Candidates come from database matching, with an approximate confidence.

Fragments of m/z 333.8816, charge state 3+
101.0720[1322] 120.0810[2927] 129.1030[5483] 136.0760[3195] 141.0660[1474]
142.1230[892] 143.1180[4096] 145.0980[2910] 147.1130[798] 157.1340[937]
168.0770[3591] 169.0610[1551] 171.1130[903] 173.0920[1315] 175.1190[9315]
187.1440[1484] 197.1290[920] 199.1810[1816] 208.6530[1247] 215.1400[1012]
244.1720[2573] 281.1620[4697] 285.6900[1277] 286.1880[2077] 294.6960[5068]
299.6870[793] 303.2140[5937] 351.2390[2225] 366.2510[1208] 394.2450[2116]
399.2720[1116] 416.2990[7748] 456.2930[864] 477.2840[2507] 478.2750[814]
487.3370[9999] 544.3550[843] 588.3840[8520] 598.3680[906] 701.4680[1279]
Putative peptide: QGLLTALKR
Estimated confidence: 99%
Other contenders: none
PTMs: none
Mass error: -0.7 ppm
Intensity explained: 77%
Protein: Uncharacterized protein (NCU01257, Q1K6R5)
Observed mass: 998.623 Da
Peak assignments:
ion	m/z
a1	101.07
internal GL-CO	143.12
internal TA-CO	145.10
b2-H2O	168.08
b2-NH3	169.06
internal GL	171.11
internal TA	173.09
y1	175.12
internal LT-CO	187.14
internal LT-H2O	197.13
y3++	208.65
internal LT	215.14
y4++	244.17
b3-H2O	281.16
y5-H2O++	285.69
y2-NH3	286.19
y5++	294.70
y2	303.21
y6++	351.24
b4-H2O	394.25
y3-NH3	399.27
y3	416.30
y4	487.34
y5	588.38
y6	701.47

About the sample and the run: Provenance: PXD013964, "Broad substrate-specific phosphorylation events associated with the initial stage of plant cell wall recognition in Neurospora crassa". The sample was prepared from Neurospora crassa. Experimental condition: strain: FGSC 2489; genotype: wild type; medium: Vogel's salts, pre-grown on 2% sucrose; treatment: cellobiose; dose: 0.5%; time: 2 minute. Digestion: trypsin. Analysis was carried out on Q Exactive.